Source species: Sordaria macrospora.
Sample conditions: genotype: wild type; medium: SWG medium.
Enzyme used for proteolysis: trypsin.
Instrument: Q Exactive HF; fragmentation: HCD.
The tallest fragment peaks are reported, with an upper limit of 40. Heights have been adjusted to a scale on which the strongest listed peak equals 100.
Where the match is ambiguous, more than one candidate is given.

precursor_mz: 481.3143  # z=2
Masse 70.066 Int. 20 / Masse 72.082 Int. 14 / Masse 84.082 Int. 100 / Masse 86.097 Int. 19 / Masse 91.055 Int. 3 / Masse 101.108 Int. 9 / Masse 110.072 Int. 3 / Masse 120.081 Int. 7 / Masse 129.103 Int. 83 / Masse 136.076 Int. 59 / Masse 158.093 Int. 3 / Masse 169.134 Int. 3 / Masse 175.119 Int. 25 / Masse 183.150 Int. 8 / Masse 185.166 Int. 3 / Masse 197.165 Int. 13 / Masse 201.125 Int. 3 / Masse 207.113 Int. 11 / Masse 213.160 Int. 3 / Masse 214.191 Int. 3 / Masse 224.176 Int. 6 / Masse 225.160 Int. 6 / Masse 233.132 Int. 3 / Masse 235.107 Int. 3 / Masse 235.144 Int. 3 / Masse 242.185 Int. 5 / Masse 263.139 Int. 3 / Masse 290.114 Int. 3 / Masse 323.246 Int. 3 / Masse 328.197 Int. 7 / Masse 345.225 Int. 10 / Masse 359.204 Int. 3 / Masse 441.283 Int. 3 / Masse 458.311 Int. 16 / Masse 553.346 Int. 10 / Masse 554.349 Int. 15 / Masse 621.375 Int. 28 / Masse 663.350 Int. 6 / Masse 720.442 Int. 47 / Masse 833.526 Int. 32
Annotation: y1 (175.12); y3 (345.23); y4 (458.31); y5 (621.38); y6 (720.44); y7 (833.53); b2 (242.19); y1-NH3 (158.09); y3-NH3 (328.20); y4-NH3 (441.28); b2-H2O (224.18); b2-NH3 (225.16); b3-H2O (323.25); a1 (101.11); a2 (214.19); internal LV-CO (185.17); internal LV (213.16); internal VY-CO (235.14); internal VY (263.14); Imm-V (72.08); Imm-K-NH3 (84.08); Imm-L/I (86.10); Imm-Y (136.08)
Candidate: KLVYIGLR (prob. 99%)
PTMs: none
Precursor error: +2.1 ppm
Matched intensity: 67%
Backbone bonds with an ion: 6 of 7
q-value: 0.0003
Protein: Arginase (SMACR_03556, A0A8S9A3X1)
Position in protein: 229-236
Neutral mass: 960.614 Da